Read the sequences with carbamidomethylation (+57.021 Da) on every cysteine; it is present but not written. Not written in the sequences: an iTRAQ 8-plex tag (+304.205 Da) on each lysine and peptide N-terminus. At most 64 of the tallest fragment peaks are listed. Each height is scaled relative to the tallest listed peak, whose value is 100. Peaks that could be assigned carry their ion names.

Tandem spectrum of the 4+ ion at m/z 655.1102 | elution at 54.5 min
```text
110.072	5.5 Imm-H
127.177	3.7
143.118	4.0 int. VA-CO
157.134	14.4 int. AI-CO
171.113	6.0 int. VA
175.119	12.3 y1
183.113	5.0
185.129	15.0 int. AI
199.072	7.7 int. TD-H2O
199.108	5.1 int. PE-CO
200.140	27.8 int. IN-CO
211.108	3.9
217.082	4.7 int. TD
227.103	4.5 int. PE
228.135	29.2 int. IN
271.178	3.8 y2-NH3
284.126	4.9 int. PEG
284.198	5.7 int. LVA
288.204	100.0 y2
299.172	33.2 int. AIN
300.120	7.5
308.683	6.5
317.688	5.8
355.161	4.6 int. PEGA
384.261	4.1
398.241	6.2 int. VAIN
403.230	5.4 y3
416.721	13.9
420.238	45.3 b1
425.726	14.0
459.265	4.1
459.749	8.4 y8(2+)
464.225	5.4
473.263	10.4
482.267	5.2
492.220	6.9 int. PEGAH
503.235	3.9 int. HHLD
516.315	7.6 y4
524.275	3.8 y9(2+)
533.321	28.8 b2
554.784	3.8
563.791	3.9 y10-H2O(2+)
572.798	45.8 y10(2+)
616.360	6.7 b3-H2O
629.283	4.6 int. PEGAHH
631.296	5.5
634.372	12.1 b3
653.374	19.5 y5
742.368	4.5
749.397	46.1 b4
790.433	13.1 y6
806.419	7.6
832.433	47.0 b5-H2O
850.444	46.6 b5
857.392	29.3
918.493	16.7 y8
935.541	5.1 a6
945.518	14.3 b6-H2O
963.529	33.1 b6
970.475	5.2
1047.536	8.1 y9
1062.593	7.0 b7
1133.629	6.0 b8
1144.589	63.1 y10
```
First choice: DITDTLVAINIPEGAHHLDLR
Confidence: near certain, 99%
Could also be: none
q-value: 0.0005
Stretches of unproven order: I9-I11, G14-A15

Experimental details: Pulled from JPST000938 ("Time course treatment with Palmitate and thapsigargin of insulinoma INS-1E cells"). Source species: Rattus rattus. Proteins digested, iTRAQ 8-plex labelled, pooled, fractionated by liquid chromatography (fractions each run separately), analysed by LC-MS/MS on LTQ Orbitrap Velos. Proteins were proteolysed with trypsin. Acquisition: HCD on LTQ Orbitrap Velos.